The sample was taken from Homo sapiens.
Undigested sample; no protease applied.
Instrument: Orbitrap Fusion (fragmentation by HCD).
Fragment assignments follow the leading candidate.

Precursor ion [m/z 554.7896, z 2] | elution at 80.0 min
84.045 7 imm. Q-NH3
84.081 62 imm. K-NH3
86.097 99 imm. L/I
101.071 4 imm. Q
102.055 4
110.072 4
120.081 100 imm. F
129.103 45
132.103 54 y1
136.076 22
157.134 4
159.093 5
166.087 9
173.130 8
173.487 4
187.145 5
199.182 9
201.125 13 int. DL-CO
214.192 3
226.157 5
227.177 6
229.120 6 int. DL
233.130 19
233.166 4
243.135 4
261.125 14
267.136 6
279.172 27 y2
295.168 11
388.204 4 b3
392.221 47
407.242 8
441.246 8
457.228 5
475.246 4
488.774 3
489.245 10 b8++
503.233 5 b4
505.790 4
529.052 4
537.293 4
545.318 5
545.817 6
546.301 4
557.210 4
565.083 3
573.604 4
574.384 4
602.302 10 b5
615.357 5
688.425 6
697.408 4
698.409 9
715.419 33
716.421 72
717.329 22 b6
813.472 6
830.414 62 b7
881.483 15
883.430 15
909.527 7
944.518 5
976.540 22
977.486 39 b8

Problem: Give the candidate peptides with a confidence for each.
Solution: KMQDVDLFI (0.99)